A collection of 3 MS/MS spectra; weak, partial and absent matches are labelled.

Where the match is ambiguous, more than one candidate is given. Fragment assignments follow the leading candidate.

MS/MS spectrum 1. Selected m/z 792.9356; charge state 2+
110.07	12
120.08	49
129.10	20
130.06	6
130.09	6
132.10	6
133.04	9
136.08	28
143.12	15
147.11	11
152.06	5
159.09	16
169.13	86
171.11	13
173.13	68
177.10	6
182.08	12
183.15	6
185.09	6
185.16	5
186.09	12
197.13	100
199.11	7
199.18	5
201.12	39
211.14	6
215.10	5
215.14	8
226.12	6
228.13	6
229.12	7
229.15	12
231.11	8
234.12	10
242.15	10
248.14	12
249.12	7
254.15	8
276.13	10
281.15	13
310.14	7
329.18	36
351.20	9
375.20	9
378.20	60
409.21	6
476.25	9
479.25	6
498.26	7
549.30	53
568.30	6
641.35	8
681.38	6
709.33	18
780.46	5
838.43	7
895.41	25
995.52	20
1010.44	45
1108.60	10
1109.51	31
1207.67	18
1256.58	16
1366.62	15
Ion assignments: 182.08 -> y1, 281.15 -> y2, 378.20 -> y3, 186.09 -> b2, 995.52 -> b9, 498.26 -> b9²⁺, 1108.60 -> b10, 1207.67 -> b11, 136.08 -> imm. Y
Candidate: NANKPLLDEIVPVY [80%]

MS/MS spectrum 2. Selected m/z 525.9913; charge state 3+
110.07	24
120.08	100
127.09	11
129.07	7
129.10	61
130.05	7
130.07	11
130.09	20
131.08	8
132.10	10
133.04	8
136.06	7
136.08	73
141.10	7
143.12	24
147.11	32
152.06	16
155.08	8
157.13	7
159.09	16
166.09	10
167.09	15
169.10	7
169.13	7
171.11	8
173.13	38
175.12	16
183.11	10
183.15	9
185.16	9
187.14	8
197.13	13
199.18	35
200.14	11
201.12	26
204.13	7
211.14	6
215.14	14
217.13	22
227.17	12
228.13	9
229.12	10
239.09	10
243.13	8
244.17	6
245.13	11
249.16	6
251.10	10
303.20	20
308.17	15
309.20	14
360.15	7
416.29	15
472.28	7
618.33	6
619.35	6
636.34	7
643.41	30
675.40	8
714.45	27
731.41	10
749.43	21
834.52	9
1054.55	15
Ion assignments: 147.11 -> y1, 303.20 -> y3, 416.29 -> y4, 643.41 -> y7, 714.45 -> y8, 675.40 -> y13²⁺, 227.17 -> b2, 749.43 -> b6, 129.10 -> y1-H2O, 130.09 -> y1-NH3, 731.41 -> b6-H2O, 199.18 -> a2, 228.13 -> internal GGI, 110.07 -> imm. H
Candidate: LLIH[Carbamidomethyl]QSLAGGIIGVK [55%] / [Carbamidomethyl]-LLIHQSLAGGIIGVK [15%]

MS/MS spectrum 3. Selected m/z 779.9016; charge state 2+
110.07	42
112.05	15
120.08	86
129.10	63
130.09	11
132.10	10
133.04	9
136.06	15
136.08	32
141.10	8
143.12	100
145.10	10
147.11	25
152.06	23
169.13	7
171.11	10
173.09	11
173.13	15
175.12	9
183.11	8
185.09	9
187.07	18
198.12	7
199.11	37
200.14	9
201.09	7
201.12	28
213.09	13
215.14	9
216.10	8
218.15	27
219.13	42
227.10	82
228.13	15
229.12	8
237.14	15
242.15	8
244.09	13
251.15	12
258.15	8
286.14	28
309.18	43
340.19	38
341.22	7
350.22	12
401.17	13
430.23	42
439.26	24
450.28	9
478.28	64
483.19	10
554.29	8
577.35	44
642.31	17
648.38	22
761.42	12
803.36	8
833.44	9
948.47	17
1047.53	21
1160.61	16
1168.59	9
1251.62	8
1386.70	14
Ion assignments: 219.13 -> y2, 833.44 -> y8, 948.47 -> y9, 1047.53 -> y10, 1160.61 -> y11, 1386.70 -> y13, 173.09 -> b2, 201.12 -> y2-H2O, 145.10 -> a2, 242.15 -> a3
Candidate: ATPEIVDNKDGTVTV [90%]

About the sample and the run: Species of origin: Mus musculus. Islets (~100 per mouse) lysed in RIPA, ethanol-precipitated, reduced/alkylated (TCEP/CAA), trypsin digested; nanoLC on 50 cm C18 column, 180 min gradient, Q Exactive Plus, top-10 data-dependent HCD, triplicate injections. The proteins underwent trypsin digestion. Where isotope peaks gave a fragment's charge, it was converted to its singly charged m/z.